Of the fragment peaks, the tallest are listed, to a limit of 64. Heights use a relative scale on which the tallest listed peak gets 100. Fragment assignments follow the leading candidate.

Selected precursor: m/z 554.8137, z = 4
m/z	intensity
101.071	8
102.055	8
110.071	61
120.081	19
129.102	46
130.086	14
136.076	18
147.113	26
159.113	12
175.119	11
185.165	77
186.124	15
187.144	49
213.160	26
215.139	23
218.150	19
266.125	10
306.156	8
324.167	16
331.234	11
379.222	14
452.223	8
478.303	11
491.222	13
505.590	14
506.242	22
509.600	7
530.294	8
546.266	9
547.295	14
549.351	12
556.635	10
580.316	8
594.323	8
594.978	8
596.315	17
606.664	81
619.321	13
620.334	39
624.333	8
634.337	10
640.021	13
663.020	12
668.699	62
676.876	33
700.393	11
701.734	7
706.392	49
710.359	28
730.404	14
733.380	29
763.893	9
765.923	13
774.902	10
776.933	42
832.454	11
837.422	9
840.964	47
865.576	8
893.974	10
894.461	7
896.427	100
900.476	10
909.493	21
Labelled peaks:
immonium Q 101.071
immonium H 110.071
immonium F 120.081
y1-18 129.102
y1-17 130.086
y1 147.113
a2 185.165
b2 213.160
y2 218.150
internal HQ 266.125
internal SVH-18 306.156
internal SVH 324.167
y3 331.234
y7^2+ 379.222
internal SVHQ 452.223
y4 478.303
b16^3+ 556.635
b17^3+ 580.316
y17^3+ 606.664
y12^2+ 620.334
y19^3+ 668.699
y13^2+ 676.876
y20^3+ 706.392
b14^2+ 730.404
b15^2+ 765.923
y15^2+ 776.933
y16-17^2+ 832.454
y16^2+ 840.964
y17^2+ 909.493
Candidate peptides:
1) VLSVHQSLLGGRPDAHAFLAK, probability 0.99
Modifications: none | Precursor mass error: +1.4 ppm | Matched intensity: 59% | Backbone bonds with an ion: 14 of 20 | Protein match: DUF2851 family protein (Amuc_1121, B2UR62) | Residues: 405-425 | Measured neutral mass: 2215.226 Da

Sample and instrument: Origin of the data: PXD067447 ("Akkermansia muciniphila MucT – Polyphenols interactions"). Source organism: Akkermansia muciniphila ATCC BAA-835. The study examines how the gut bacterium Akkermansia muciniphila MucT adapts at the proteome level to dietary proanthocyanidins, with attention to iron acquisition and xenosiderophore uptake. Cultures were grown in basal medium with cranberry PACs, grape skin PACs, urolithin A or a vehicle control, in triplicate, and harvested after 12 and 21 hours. Sample conditions: strain: MucT (ATCC BAA-835); material: cells; medium: basal medium; treatment: vehicle control; time: 21 h. Enzyme: trypsin. Acquisition: HCD on Orbitrap Exploris 480.